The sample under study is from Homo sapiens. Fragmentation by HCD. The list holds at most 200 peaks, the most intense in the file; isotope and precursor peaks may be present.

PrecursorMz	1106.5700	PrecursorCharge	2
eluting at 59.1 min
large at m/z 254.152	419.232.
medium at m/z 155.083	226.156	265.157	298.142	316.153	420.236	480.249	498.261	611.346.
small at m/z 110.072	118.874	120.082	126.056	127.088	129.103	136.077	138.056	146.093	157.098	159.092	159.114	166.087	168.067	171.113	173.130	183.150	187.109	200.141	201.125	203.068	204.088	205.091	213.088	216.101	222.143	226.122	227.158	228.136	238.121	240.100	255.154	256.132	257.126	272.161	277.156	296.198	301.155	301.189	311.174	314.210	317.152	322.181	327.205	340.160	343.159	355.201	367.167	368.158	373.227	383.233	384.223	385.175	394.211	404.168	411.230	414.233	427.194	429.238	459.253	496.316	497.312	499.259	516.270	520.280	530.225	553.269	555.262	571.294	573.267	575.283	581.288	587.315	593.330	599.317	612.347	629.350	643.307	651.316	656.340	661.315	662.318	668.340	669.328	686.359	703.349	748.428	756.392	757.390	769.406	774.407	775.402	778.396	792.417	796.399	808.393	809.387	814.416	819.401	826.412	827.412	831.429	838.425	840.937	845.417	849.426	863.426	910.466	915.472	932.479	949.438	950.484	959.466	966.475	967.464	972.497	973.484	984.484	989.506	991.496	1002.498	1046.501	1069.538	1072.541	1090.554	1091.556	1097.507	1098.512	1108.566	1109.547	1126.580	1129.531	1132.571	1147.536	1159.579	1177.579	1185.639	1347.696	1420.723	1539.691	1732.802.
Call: DSILSLYGTGTIQQQSTPGVF
Est. probability: 99%
Modified residues: none | Calculated monoisotopic mass: 2211.1059 Da | Error: +8.8 ppm | Cleavages seen: 16 of 20 | Protein match: Stromal membrane-associated protein 1 (SMAP1, Q8IYB5) | Residues: 303-323 | Precursor neutral mass: 2211.125 Da
Assignments:
* 166.087 = y1+
* 265.157 = y2+
* 322.181 = y3+
* 419.232 = y4+
* 520.280 = y5+
* 863.426 = y8+
* 991.496 = y9+
* 1420.723 = y14+
* 203.068 = b2+
* 316.153 = b3+
* 429.238 = b4+
* 516.270 = b5+
* 629.350 = b6+
* 792.417 = b7+
* 849.426 = b8+
* 950.484 = b9+
* 1108.566 = b11+
* 845.417 = y8-H2O+
* 973.484 = y9-H2O+
* 298.142 = b3-H2O+
* 411.230 = b4-H2O+
* 498.261 = b5-H2O+
* 611.346 = b6-H2O+
* 774.407 = b7-H2O+
* 831.429 = b8-H2O+
* 932.479 = b9-H2O+
* 989.506 = b10-H2O+
* 1090.554 = b11-H2O+
* 127.088 = internal PG-CO
* 129.103 = internal GV-CO
* 155.083 = internal PG
* 157.098 = internal GV
* 173.130 = internal SI-CO
* 201.125 = internal SI
* 216.101 = internal QS
* 238.121 = internal TPG-H2O
* 254.152 = internal PGV
* 256.132 = internal TPG
* 257.126 = internal QQ
* 272.161 = internal GTI
* 277.156 = internal LY
* 296.198 = internal SIL-H2O
* 314.210 = internal SIL
* 355.201 = internal TPGV
* 120.082 = imm(F)
* 136.077 = imm(Y)
* 255.154 = internal PGV M+1
* 420.236 = y4+ M+1
* 612.347 = b6-H2O+ M+1
* 1091.556 = b11-H2O+ M+1